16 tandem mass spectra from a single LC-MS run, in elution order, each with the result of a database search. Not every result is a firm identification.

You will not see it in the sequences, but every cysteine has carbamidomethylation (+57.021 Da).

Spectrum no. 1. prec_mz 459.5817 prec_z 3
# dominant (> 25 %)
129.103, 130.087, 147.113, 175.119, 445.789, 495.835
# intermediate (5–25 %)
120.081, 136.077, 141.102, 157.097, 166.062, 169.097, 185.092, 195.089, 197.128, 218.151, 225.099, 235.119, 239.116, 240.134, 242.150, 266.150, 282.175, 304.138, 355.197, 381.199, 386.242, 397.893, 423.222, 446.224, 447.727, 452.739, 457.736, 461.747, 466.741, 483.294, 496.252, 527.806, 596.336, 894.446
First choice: SHRPLSSEPPAAK, probability 99%
Peak labels:
129.103 y1-H2O
130.087 y1-NH3
147.113 y1
218.151 y2
225.099 b2
240.134 int(PAA)
242.150 y5++
266.150 int(PPA)
381.199 b3
386.242 y4
447.727 b8++
483.294 y5
496.252 b9++
894.446 b8

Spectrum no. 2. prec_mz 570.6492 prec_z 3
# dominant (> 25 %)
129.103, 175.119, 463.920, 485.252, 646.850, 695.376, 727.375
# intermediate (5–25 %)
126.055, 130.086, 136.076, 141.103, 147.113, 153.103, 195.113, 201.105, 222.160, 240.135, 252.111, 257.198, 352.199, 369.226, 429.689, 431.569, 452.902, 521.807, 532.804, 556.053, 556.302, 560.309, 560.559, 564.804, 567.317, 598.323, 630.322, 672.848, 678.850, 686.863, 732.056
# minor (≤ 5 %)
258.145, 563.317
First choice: KKPPMNSM[Oxidation]R[Dimethyl]GGLPPR, probability 35%; alternatively something else, probability 65%
Peak labels:
129.103 b2++
175.119 y1
257.198 b2
352.199 y3-NH3
369.226 y3
452.902 y12+++
485.252 y13+++
532.804 y10-CH4SO++
564.804 y10++
598.323 y11-CH4SO++
630.322 y11++
646.850 y12-CH4SO++
678.850 y12++
695.376 y13-CH4SO++
727.375 y13++

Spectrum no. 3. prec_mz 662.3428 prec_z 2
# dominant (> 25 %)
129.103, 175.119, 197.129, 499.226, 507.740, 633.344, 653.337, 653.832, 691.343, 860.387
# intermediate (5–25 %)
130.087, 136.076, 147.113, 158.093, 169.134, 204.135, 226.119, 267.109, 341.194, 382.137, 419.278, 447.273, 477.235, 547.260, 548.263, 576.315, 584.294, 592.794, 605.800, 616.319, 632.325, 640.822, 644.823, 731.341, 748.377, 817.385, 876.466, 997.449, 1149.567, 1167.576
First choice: [Delta:H(2)C(2)]-LGIHEDSTNRR, probability 90%
Peak labels:
158.093 y1-NH3
169.134 a2
175.119 y1
197.129 b2
267.109 int(HE)
382.137 int(HED)
419.278 a4
447.273 b4
499.226 y8-NH3++
507.740 y8++
576.315 b5
592.794 y10++
616.319 y5-NH3
633.344 y5
653.337 precursor-H2O++
653.832 precursor-NH3++
691.343 b6
731.341 y6-NH3
748.377 y6
860.387 y7-NH3
997.449 y8-NH3
1149.567 b10

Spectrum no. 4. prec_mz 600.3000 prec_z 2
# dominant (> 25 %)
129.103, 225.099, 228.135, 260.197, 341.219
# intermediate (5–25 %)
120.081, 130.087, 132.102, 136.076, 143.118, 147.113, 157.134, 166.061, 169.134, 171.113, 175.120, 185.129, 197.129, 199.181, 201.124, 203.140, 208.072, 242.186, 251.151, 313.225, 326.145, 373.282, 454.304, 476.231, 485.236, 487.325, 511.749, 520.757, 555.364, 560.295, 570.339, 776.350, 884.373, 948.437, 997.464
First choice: SHTKEEN[Deamidated]GLAL, probability 80%; alternatively something else, probability 20%
Peak labels:
132.102 y1
185.129 y2-H2O
203.140 y2
225.099 b2
326.145 b3
884.373 b8
997.464 b9

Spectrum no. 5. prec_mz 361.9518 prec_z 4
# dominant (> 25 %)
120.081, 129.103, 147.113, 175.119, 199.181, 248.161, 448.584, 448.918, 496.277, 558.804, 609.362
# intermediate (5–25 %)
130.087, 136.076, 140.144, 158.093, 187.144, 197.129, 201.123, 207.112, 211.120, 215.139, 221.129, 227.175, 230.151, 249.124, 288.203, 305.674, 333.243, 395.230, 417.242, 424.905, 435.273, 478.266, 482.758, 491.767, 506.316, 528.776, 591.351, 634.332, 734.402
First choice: TARPERPMAFLR, probability 99%
Peak labels:
120.081 immonium F
158.093 y1-NH3
175.119 y1
288.203 y2
424.905 y10+++
435.273 y3
448.584 y11+++
448.918 y11+++ M+1
558.804 y9++
734.402 y6

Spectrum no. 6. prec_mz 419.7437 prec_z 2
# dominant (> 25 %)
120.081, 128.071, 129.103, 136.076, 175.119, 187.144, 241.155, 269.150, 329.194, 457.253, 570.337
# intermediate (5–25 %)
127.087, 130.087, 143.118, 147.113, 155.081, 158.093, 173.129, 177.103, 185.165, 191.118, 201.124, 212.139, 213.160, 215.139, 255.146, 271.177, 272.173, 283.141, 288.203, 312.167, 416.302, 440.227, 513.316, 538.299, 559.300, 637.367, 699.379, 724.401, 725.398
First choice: [Delta:H(2)C(2)]-LELQGPR, probability 90%
Peak labels:
127.087 int(GP-CO)
155.081 int(GP)
158.093 y1-NH3
175.119 y1
241.155 a2
255.146 y2-NH3
269.150 b2
272.173 y2
283.141 int(QGP)
312.167 y3-NH3
329.194 y3
440.227 y4-NH3
457.253 y4
570.337 y5
699.379 y6

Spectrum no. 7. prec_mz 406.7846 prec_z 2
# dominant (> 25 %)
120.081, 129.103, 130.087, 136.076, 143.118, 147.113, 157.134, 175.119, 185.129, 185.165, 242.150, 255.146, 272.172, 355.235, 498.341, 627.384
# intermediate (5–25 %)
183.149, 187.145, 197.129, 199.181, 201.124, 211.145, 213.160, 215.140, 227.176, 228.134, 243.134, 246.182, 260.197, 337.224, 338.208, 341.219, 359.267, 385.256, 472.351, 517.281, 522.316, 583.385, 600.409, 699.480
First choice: LVQLLVK, probability 90%
Peak labels:
129.103 y1-H2O
130.087 y1-NH3
147.113 y1
185.165 a2
213.160 b2
246.182 y2
341.219 b3
355.235 int(QLL)
359.267 y3
472.351 y4
583.385 y5-NH3
600.409 y5
699.480 y6

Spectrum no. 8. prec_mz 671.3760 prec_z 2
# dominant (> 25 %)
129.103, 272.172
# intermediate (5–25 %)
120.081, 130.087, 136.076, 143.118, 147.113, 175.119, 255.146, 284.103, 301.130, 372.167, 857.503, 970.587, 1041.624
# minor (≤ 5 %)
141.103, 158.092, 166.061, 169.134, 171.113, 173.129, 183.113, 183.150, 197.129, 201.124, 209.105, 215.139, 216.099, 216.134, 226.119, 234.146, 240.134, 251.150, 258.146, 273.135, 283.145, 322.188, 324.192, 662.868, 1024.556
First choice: YHALGLLYHVR, probability 85%; alternatively something else, probability 15%
Peak labels:
136.076 immonium Y
158.092 y1-NH3
175.119 y1
273.135 a2
301.130 b2
322.188 int(HAL)
372.167 b3
662.868 precursor-NH3++
857.503 y7
970.587 y8
1041.624 y9

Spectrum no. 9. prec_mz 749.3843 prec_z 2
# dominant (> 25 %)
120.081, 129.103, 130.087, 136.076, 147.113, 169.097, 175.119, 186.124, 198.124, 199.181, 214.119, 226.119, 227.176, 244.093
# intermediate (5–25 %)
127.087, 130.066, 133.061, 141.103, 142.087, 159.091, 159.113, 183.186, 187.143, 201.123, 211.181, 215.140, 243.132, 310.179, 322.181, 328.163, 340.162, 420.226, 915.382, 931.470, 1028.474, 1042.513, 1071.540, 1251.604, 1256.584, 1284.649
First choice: KIEVLYEDEGFR, probability 85%; alternatively something else, probability 15%
Peak labels:
120.081 immonium F
136.076 immonium Y
175.119 y1
915.382 y7
1028.474 y8
1256.584 y10

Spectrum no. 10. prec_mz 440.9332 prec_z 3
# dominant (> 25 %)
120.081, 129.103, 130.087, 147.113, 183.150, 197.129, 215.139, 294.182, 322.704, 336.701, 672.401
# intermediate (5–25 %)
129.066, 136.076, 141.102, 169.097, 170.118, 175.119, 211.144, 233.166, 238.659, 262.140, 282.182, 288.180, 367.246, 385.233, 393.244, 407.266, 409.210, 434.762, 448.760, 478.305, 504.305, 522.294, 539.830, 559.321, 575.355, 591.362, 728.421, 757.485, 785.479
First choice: ELPLRHPALFK, probability 99%
Peak labels:
120.081 immonium F
129.103 y1-H2O
130.087 y1-NH3
141.102 int(PA-CO)
147.113 y1
169.097 int(PA)
183.150 int(LP-CO)
211.144 int(LP)
215.139 a2
282.182 int(PAL)
288.180 y5++
294.182 y2
367.246 int(PLR)
407.266 y3
434.762 y7++
448.760 b8-H2O++
478.305 y4
504.305 int(PLRH)
539.830 y9++
575.355 y5
591.362 b5-H2O
728.421 b6-H2O

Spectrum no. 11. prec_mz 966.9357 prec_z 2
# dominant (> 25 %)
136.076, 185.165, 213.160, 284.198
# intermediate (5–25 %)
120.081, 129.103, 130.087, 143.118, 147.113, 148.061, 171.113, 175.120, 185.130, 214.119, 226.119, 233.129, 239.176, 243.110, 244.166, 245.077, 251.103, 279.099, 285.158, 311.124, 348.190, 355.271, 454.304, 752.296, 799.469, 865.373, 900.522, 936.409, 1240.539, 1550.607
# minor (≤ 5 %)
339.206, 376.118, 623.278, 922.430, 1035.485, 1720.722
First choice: VLAVNQENEHLMEDYE, probability 80%; alternatively something else, probability 20%
Peak labels:
136.076 immonium Y
143.118 int(AV-CO)
148.061 y1
171.113 int(AV)
185.130 int(LA)
185.165 a2
213.160 b2
214.119 int(VN)
243.110 int(NQ)
245.077 int(ED)
251.103 int(DY-CO)
279.099 int(DY)
284.198 b3
285.158 int(AVN)
311.124 y2
376.118 int(MED)
1550.607 y12
1720.722 y14

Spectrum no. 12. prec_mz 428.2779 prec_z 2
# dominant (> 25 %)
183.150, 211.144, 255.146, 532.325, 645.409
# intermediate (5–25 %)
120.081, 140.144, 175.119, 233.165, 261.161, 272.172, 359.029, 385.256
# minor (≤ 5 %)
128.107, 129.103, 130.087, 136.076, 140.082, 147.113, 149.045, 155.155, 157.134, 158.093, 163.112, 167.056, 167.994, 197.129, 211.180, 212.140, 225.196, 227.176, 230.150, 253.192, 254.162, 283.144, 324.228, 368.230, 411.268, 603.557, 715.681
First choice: [Delta:H(2)C(2)]-ALLFIPR, probability 85%; alternatively something else, probability 15%
Peak labels:
120.081 immonium F
158.093 y1-NH3
175.119 y1
183.150 a2
211.144 b2
227.176 int(LL)
233.165 int(LF-CO)
254.162 y2-H2O
255.146 y2-NH3
261.161 int(LF)
272.172 y2
324.228 b3
368.230 y3-NH3
385.256 y3
532.325 y4
645.409 y5

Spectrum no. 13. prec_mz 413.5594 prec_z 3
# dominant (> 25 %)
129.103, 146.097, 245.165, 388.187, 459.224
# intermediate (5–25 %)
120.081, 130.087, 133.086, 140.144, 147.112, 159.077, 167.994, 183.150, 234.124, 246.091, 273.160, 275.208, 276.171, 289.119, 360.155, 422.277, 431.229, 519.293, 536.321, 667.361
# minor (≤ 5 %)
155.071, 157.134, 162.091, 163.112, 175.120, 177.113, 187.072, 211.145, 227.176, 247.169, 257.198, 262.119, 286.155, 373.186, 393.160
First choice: [Delta:H(2)C(2)]-VFDAIMNFKK, probability 90%
Peak labels:
120.081 immonium F
129.103 y1-H2O
130.087 y1-NH3
147.112 y1
159.077 int(DA-CO)
187.072 int(DA)
234.124 int(NF-CO)
245.165 a2
246.091 int(MN)
257.198 y2-H2O
262.119 int(NF)
273.160 b2
275.208 y2
276.171 int(FK)
388.187 b3
393.160 int(MNF)
422.277 y3
431.229 a4
459.224 b4
519.293 y4-NH3
536.321 y4
667.361 y5

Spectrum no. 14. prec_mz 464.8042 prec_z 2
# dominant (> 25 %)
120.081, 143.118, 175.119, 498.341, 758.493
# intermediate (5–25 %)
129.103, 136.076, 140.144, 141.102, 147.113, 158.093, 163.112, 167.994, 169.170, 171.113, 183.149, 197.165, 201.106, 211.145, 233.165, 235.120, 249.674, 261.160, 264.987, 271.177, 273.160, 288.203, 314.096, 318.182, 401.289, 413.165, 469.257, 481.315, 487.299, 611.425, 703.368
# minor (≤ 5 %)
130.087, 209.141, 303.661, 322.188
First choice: GIFLPILR, probability 99%
Peak labels:
120.081 immonium F
143.118 a2
158.093 y1-NH3
171.113 b2
175.119 y1
183.149 int(LP-CO)
211.145 int(LP)
233.165 int(IF-CO)
249.674 y4++
261.160 int(IF)
271.177 y2-NH3
288.203 y2
318.182 b3
401.289 y3
481.315 y4-NH3
498.341 y4
611.425 y5
758.493 y6

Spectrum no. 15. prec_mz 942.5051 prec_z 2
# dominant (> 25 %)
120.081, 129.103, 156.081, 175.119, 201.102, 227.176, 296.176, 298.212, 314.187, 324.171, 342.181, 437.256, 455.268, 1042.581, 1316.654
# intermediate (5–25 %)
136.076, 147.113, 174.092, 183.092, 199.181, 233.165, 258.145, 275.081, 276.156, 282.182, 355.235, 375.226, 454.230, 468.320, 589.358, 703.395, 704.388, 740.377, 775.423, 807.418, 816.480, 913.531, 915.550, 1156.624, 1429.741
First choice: [Acetyl]-WLLLCNPGLADTIVEK, probability 85%; alternatively something else, probability 15%
Peak labels:
129.103 y1-H2O
147.113 y1
199.181 int(LL-CO)
201.102 a1
227.176 int(LL)
258.145 y2-H2O
275.081 int(CN)
276.156 y2
314.187 a2
324.171 b2-H2O
342.181 b2
375.226 y3
437.256 b3-H2O
454.230 int(PGLAD)
455.268 b3
589.358 y5
704.388 y6
775.423 y7
1042.581 y10
1156.624 y11
1316.654 y12
1429.741 y13

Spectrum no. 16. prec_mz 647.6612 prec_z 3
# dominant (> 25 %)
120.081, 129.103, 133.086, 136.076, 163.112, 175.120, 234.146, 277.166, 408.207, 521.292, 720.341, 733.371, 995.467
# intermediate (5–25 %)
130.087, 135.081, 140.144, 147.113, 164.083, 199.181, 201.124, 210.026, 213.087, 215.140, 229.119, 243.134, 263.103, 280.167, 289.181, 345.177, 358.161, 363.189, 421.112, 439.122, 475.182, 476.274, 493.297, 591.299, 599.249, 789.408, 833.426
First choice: [Delta:H(2)C(2)]-HLMLPDFDLLEDIESK, probability 90%
Peak labels:
120.081 immonium F
129.103 y1-H2O
130.087 y1-NH3
147.113 y1
164.083 b1
201.124 int(DL-CO)
213.087 int(PD)
215.140 int(LE-CO)
229.119 int(DL)
234.146 y2
243.134 int(LE)
263.103 int(DF)
277.166 b2
345.177 y3-H2O
358.161 int(LED)
363.189 y3
408.207 b3
475.182 int(PDFD)
476.274 y4
493.297 a4
521.292 b4
591.299 y5
720.341 y6
733.371 b6
833.426 y7
995.467 b8

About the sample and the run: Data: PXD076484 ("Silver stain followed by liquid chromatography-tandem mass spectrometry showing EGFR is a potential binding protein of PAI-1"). The sample is from Homo sapiens. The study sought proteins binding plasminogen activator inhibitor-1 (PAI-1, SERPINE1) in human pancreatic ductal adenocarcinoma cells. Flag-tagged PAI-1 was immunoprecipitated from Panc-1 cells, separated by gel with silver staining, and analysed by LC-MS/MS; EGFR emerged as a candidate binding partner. The sample: strain: Panc-1; material: pancreatic ductal adenocarcinoma cells; treatment: pull-down with bait Flag-PAI-1; extract: anti-Flag immunoprecipitate. Enzyme: trypsin. Recorded with HCD fragmentation (instrument: Q Exactive Plus).